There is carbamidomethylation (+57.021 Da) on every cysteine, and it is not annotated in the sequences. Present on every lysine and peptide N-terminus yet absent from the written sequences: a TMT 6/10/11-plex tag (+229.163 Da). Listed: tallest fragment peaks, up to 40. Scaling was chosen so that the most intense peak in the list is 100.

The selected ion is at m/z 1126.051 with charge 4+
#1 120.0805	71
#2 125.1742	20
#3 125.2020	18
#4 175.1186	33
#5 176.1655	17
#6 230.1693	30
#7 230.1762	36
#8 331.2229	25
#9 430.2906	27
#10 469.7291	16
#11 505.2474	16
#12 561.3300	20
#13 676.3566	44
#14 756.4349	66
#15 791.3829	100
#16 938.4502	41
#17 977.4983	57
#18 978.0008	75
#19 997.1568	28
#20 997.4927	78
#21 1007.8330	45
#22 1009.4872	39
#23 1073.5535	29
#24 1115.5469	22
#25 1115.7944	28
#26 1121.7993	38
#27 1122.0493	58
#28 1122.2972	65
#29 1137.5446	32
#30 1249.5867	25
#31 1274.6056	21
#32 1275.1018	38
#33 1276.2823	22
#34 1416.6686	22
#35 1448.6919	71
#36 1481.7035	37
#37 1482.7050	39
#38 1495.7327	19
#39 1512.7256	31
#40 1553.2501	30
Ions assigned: 175.12 (y1 +R); 756.43 (y7); 1073.55 (y10 +STE); 1481.70 (y13 +TCF); 977.50 (y15++ +KD); 997.16 (y22+++); 331.22 (b1 +T); 430.29 (b2 +V); 561.33 (b3 +M); 676.36 (b4 +D); 791.38 (b5 +D); 938.45 (b6 +F); 1009.49 (b7 +A); 1137.54 (b8 +Q); 1512.73 (b11 +FLD); 1274.61 (b18++); 1121.80 (p-NH3++++); 120.08 (F immonium); 230.17 (cleaved tag); 978.00 (y15++ iso1); 997.49 (y22+++ iso1); 1122.05 (p-NH3++++ iso1); 1122.30 (p-NH3++++ iso2); 1275.10 (b18++ iso1); 1482.71 (y13 iso1)
Call: TVMDDFAQFLDTCCKAADKDTCFSTEGPNLVTR, probability 0.90
Modifications: only the fixed ones
Monoisotopic mass: 4500.1678 Da
Cleavages seen: 14 of 32
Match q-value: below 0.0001
Protein's organism: Mus musculus
Residues whose order the peaks leave open: F9-D11, T12-D18, K19-D20, T21-F23, S24-E26, G27-T32

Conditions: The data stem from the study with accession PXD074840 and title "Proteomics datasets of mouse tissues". Sample from Mus musculus. Sample conditions: strain: C57BL/6N; sex: male and female mixed in TMT set. Protease: trypsin. Instrument = Orbitrap Exploris 240; fragmentation = HCD.